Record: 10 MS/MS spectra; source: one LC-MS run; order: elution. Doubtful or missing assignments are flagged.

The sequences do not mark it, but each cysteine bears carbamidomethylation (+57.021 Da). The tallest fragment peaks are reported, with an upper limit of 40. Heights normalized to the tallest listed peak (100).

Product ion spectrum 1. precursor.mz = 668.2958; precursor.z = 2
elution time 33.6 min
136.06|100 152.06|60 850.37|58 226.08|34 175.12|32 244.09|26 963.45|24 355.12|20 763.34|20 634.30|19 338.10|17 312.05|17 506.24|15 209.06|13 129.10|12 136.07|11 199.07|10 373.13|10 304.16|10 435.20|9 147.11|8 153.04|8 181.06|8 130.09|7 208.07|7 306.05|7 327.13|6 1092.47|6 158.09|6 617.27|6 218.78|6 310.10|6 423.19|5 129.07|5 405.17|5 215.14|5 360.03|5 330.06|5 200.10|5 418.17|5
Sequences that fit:
1. ENELSEQAMER	very high, 99%
PTMs: none; Error: -0.1 ppm; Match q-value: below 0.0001; Observed mass: 1334.577 Da; Order not shown by the fragments: E1-N2
Assigned peaks: y7 850.37; b2-H2O 226.08; y1 175.12; b2 244.09; y8 963.45; b3-H2O 355.12; y6 763.34; y5 634.30; y4 506.24; b3 373.13; y2 304.16; y3 435.20; y1-NH3 158.09; y5-NH3 617.27; int QA 200.10; y3-NH3 418.17

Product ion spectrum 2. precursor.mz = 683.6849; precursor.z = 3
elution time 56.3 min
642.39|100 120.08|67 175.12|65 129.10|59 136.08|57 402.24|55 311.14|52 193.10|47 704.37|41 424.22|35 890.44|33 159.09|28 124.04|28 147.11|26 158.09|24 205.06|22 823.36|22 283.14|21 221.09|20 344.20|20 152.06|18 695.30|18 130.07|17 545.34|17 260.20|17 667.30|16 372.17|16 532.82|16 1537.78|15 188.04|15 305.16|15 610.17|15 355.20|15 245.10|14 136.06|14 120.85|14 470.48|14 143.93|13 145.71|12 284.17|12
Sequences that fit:
1. FSHWHQISQGAQPSVAIR	high, 90%
PTMs: none; Error: -0.6 ppm; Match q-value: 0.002; Observed mass: 2048.033 Da; Order not shown by the fragments: F1-H3, W4-Q6, I7-Q12, S14-I17
Assigned peaks: y6 642.39; F immonium 120.08; y1 175.12; W immonium 159.09; y1-NH3 158.09; b6 823.36; y5 545.34; b3 372.17; int PSVA 355.20

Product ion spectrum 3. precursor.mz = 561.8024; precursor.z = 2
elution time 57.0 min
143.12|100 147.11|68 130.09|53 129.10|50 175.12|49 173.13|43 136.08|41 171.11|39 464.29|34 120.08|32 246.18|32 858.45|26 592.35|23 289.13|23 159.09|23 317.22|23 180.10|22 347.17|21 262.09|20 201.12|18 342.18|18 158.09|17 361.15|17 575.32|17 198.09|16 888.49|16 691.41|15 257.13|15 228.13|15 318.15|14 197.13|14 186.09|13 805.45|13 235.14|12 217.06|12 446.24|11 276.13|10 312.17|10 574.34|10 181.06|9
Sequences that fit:
1. GLM[+15.9949]NVQFAVK	very high, 99%
PTMs: oxidation on M3; Error: -0.1 ppm; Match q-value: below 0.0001; Observed mass: 1121.590 Da; Order not shown by the fragments: G1-L2
Assigned peaks: a2 143.12; y1 147.11; y1-NH3 130.09; y1-H2O 129.10; b2 171.11; y4 464.29; F immonium 120.08; y2 246.18; y5 592.35; y3 317.22; int QFA 347.17; int M[+15.9949]N 262.09; int NVQ 342.18; int M[+15.9949]NV 361.15; y5-NH3 575.32; y8-CH4SO 888.49; y6 691.41; int VQ 228.13; b3 318.15; y7 805.45; int VQFA 446.24; int QF 276.13

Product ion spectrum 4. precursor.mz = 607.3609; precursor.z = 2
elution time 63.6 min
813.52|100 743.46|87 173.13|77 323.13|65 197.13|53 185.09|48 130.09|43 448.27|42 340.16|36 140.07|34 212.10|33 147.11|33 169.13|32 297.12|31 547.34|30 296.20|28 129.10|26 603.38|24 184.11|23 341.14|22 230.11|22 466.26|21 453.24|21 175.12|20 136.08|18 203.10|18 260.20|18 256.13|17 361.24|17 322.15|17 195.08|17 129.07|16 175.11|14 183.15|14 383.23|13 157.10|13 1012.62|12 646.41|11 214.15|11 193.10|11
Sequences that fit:
1. QTQIPVVSTLK	very high, 99%
PTMs: none; Error: -0.4 ppm; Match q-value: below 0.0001; Observed mass: 1212.707 Da; Order not shown by the fragments: Q1-T2, Q3-I4
Assigned peaks: y7 743.46; y1-NH3 130.09; y4 448.27; b3-H2O 340.16; b2-H2O 212.10; y1 147.11; y5 547.34; int PVV 296.20; y1-H2O 129.10; b3-NH3 341.14; b2 230.11; b4-H2O 453.24; y2 260.20; y3 361.24; int PVVS 383.23; y6 646.41

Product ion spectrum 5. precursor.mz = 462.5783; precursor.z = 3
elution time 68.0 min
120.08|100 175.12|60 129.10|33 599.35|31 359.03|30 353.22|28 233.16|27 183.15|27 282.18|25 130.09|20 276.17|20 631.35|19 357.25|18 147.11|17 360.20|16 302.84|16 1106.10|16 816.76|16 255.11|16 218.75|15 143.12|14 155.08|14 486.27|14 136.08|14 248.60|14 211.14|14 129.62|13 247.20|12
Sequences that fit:
1. APLAAEAMGITANR	high, 90%
PTMs: none; Error: -0.2 ppm; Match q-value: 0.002; Observed mass: 1384.713 Da; Order not shown by the fragments: A1-L3, A5-M8, G9-T11, A12-N13
Assigned peaks: y1 175.12; b4 353.22; b3 282.18; y6 631.35; y3 360.20

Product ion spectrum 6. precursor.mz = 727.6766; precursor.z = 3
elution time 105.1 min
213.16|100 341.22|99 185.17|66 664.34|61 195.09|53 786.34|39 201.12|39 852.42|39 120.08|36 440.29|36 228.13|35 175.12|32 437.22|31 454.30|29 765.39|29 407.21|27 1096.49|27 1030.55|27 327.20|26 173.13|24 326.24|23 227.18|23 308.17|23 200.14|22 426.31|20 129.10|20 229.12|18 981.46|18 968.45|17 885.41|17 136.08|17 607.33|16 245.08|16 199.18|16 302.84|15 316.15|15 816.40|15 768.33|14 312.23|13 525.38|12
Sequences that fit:
1. GHLEFSDVTVDESTGSITMR	very high, 99%
PTMs: none; Error: +1.1 ppm; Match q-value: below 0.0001; Observed mass: 2180.008 Da; Order not shown by the fragments: G1-H2, F5-D7, T9-V10, S16-I17, T18-M19
Assigned peaks: y6 664.34; b2 195.09; b7 786.34; y8 852.42; F immonium 120.08; y1 175.12; b4 437.22; y7 765.39; y3 407.21; y10 1096.49; b3 308.17; y9 981.46; b9-H2O 968.45; b8 885.41; y5 607.33; int DVT 316.15; b7-H2O 768.33

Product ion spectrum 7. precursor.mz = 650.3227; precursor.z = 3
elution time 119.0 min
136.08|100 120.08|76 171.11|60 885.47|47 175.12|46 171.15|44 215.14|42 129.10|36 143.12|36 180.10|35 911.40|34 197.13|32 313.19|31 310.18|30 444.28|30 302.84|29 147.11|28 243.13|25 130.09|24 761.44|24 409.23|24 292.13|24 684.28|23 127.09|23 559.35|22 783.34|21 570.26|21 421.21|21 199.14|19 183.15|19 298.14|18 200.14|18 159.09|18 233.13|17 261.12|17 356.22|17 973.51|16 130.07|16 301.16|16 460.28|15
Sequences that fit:
1. AMQHTDVQIIEIMEYK	high, 90%
PTMs: none; Error: +1.5 ppm; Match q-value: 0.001; Observed mass: 1947.946 Da; Order not shown by the fragments: A1-D6, I9-I12, M13-E14
Assigned peaks: Y immonium 136.08; y1-H2O 129.10; b8 911.40; y2 310.18; y1 147.11; y1-NH3 130.09; b6 684.28; b7 783.34; y4 570.26; y3-H2O 421.21; int IIE 356.22

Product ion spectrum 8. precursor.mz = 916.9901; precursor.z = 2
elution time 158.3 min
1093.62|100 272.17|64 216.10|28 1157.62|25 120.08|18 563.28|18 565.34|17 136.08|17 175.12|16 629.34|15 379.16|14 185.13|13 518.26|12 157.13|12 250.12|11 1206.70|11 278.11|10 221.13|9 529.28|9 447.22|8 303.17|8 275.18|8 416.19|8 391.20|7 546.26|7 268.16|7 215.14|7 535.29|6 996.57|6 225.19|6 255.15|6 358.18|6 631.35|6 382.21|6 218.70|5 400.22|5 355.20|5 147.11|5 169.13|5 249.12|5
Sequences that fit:
1. ALTNYLPGFNIPM[+15.9949]LPR	high, 90%
PTMs: oxidation on M13; Error: +0.1 ppm; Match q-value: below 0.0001; Observed mass: 1831.966 Da; Order not shown by the fragments: A1-L2, T3-N4, P7-I11, P12-L14
Assigned peaks: y10-CH4SO 1093.62; y2 272.17; int TN 216.10; y10 1157.62; F immonium 120.08; b5 563.28; y5-CH4SO 565.34; Y immonium 136.08; y1 175.12; y5 629.34; int TNY 379.16; b2 185.13; a2 157.13; int NY-CO 250.12; y11-CH4SO 1206.70; int NY 278.11; int PGFNI 529.28; int PGFN 416.19; int NYL 391.20; b5-NH3 546.26; b3-H2O 268.16; int LT 215.14; a5 535.29; y9-CH4SO 996.57; y2-NH3 255.15; b4-H2O 382.21; b4 400.22

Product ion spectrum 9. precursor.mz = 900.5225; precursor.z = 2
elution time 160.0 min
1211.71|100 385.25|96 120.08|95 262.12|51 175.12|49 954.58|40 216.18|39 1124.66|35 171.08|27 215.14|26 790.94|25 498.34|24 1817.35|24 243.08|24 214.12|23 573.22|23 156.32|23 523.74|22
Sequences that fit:
1. LTFNISGISQQIIPLR	high, 90%
PTMs: none; Error: -0.0 ppm; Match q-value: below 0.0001; Observed mass: 1799.030 Da; Order not shown by the fragments: L1-T2, F3-I5, G7-I8, S9-I12, P14-L15
Assigned peaks: y11 1211.71; y3 385.25; F immonium 120.08; int FN 262.12; y1 175.12; y8 954.58; y10 1124.66; b2 215.14; y4 498.34

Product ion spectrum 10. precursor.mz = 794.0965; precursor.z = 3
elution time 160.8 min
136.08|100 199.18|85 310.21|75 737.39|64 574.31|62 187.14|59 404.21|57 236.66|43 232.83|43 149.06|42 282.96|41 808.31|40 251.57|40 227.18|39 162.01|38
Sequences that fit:
1. LLTIYQNISQLNEIYGIEGAK	low, 60%
Observed mass: 2379.268 Da
Assigned peaks: Y immonium 136.08; a2 199.18; b3-H2O 310.21; y7 737.39; y6 574.31; y4 404.21; b2 227.18

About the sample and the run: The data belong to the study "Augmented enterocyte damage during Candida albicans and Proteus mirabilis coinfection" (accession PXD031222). The study's record names Candida albicans and Proteus mirabilis HI4320. Conditions of this sample: strain: HI4320; medium: KBM cell culture medium; treatment: none (unconditioned medium); time: 5 h. The enzyme used for digestion was trypsin. MS used: Q Exactive HF.